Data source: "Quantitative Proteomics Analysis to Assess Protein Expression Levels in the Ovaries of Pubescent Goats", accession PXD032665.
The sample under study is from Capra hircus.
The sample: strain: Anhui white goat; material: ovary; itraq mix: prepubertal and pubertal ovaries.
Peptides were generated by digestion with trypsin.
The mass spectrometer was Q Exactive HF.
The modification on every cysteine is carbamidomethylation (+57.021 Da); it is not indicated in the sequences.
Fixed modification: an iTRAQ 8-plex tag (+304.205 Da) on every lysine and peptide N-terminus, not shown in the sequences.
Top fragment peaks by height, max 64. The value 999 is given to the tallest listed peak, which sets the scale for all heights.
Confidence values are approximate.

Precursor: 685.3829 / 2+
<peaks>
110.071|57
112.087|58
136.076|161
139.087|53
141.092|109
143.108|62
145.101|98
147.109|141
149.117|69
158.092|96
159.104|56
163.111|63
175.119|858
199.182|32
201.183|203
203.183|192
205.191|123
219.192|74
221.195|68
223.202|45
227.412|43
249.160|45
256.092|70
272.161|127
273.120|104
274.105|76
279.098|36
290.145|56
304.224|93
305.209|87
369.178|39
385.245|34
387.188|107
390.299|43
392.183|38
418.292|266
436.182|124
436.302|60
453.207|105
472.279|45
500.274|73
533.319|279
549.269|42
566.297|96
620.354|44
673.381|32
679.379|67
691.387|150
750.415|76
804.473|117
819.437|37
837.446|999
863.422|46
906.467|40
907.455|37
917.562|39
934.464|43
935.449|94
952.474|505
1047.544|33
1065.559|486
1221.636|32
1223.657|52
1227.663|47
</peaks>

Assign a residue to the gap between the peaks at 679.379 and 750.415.
Subtraction gives 71.036, which matches the residue mass of alanine (A) (71.037).

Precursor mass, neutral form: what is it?
Applying (m/z − 1.00728) × 2 yields 1368.751 Da.

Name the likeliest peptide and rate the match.
LN[+0.9840]SAIIYDR
Posterior probability: 0.99
Lower-ranked matches: none

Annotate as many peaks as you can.
y(1): 175.12
y(2): 290.15
y(3): 453.21
y(4): 566.30
y(5): 679.38
y(6): 750.42
y(7): 837.45
y(8): 952.47
b(1): 418.29
b(2): 533.32
b(3): 620.35
b(4): 691.39
b(5): 804.47
b(6): 917.56
y(1)-NH3: 158.09
y(2)-NH3: 273.12
y(3)-NH3: 436.18
y(4)-NH3: 549.27
y(7)-H2O: 819.44
y(8)-H2O: 934.46
y(8)-NH3: 935.45
b(4)-H2O: 673.38
a(1): 390.30
internal-N[+0.9840]SA-H2O: 256.09
internal-SAI: 272.16
internal-N[+0.9840]SA: 274.11
internal-YD: 279.10
internal-SAII: 385.25
internal-N[+0.9840]SAI: 387.19
internal-IYD: 392.18
imm(R-NH3): 112.09
imm(Y): 136.08

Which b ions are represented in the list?
b1, b2, b3, b4, b5 and b6.

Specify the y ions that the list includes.
y1, y2, y3, y4, y5, y6, y7 and y8.

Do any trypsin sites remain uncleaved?
No site was missed.